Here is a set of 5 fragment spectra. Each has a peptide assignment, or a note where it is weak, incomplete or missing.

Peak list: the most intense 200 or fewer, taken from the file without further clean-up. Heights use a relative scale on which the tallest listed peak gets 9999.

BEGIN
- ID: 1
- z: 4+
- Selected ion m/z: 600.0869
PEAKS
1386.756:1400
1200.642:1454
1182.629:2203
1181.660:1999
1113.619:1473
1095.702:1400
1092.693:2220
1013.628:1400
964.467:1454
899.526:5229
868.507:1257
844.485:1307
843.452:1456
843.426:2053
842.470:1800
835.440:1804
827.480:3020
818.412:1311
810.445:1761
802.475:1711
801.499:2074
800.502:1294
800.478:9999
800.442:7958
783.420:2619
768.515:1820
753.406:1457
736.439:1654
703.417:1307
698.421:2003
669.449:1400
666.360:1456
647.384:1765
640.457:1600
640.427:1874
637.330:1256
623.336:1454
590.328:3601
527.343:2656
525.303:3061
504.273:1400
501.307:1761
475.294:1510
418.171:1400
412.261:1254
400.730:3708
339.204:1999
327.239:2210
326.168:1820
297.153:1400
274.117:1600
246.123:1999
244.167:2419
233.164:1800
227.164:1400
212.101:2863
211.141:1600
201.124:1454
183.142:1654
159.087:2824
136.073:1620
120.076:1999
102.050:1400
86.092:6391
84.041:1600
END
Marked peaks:
211.141,b2-NH3
327.239,b3
400.730,y7++
475.294,y4
590.328,y5
698.421,b7
783.420,y7-NH3
800.442,y7
810.445,b8-NH3
827.480,b8
899.526,y8
1181.660,y10-NH3
Candidate: KVVSLNGELGDSWIVPLDNLTK (confidence 60%)
Neutral mass: 2396.318 Da

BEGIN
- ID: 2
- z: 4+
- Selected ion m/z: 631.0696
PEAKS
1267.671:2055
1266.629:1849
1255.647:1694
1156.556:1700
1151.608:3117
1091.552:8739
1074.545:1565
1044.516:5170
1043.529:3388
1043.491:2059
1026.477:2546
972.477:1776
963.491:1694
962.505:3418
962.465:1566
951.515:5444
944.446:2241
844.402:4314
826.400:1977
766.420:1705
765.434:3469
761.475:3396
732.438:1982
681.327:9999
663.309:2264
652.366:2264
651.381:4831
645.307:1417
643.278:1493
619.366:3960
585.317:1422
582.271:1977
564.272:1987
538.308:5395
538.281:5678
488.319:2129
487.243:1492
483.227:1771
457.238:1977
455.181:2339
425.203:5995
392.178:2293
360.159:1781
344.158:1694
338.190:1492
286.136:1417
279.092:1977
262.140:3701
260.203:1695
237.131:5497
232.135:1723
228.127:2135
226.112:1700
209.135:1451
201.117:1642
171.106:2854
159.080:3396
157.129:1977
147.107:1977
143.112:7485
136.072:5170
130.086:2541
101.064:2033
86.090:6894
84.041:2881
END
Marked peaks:
130.086,y1-NH3
237.131,b2
262.140,y2
425.203,y3
538.281,y4
651.381,y5
663.309,b6-H2O
681.327,b6
1043.491,b9
1156.556,b10
1255.647,b11
Candidate: VHTVEDYQAIVDAEWNILYDK (confidence 90%)
Modified residues: none | Formula: C115H169N27O37 | Precursor mass error: +12.7 ppm | Source protein: T-complex protein 1 subunit eta (CCT7, Q99832) | Neutral mass: 2520.249 Da | Order taken from the database: V1-H2, T3-D6, Y7-A9, D12-N16, D20-K21

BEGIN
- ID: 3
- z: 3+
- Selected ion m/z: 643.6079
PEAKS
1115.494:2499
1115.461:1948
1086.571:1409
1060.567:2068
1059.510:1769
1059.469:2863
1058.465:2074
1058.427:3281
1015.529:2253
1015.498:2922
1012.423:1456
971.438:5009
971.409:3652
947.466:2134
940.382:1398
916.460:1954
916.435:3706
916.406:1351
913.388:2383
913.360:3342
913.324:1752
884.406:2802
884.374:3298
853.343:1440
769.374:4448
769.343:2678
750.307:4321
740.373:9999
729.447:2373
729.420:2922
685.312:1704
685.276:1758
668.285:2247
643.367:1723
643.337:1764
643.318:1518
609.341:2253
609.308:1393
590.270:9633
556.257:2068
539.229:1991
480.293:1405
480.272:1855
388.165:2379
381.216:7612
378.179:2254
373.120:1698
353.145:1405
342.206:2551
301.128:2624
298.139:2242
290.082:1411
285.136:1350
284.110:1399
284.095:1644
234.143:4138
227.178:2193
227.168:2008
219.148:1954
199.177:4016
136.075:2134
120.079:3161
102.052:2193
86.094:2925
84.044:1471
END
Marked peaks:
84.044,immonium E-H2O
120.079,immonium F
234.143,y2
298.139,internal-PAE
301.128,b2
381.216,y3
388.165,b3
480.272,y4
539.229,b5-NH3
556.257,b5
685.276,b6
769.343,y6
853.343,b8-H2O
884.374,y7
940.382,b9-H2O
971.409,y8
1058.427,y9
1115.461,y10
Candidate: WNSPAEEGSSDC(cam)EVFSK (confidence 99%)
Modified residues: carbamidomethylation on C12 | Formula: C81H117N21O32S | Precursor mass error: +6.4 ppm | Source protein: Heat shock 70 kDa protein 4 (HSPA4, P34932) | Neutral mass: 1927.802 Da | Order taken from the database: W1-N2, P4-A5, C12-E13, S16-K17

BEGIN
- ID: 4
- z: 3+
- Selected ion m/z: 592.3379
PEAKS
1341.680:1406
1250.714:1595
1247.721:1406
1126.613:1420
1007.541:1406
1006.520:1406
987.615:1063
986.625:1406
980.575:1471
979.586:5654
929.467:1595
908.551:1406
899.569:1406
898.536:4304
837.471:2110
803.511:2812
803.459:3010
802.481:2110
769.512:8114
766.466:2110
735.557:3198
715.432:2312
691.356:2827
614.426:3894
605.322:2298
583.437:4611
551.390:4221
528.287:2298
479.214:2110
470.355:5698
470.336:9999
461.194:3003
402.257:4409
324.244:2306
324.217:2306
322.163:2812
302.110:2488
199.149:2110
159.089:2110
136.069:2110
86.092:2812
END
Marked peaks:
159.089,immonium W
470.336,y4
691.356,b6
769.512,y6
898.536,y7
Candidate: VVELSYWEWLPLLK (confidence 90%)
Modified residues: none | Formula: C89H131N17O21 | Precursor mass error: +12.0 ppm | Source protein: FAST kinase domain-containing protein 5, mitochondrial (FASTKD5, Q7L8L6) | Neutral mass: 1773.992 Da | Order taken from the database: V1-Y6, W9-L10, P11-K14

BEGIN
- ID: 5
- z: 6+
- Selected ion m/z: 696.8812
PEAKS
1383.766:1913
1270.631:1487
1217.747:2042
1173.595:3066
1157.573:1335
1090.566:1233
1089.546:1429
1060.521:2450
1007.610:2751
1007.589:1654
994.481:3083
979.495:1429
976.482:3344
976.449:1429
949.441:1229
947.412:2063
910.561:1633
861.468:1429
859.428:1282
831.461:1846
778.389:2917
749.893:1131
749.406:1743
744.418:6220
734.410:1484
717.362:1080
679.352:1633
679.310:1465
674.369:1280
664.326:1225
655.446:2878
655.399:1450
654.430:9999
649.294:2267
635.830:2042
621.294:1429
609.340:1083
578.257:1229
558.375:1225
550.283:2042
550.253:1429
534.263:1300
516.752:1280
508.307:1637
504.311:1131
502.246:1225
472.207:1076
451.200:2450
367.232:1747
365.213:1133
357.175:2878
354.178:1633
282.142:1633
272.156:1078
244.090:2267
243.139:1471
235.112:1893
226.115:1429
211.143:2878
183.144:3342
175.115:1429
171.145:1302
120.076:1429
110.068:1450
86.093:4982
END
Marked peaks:
354.178,internal-PGAQ
451.200,b4
550.283,b5
654.430,y6
679.310,b6
717.362,b20+++
778.389,b7
976.449,b9-H2O
994.481,b9
1007.589,y10
1089.546,b30+++
1217.747,y12
Candidate: NAQHVEVESIPLPDMPHAPSNILIQDIPLPGAQPPSILK (confidence 60%)
Neutral mass: 4175.244 Da

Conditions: The specimen is from Homo sapiens. The digestion used trypsin. Instrument = TripleTOF 5600.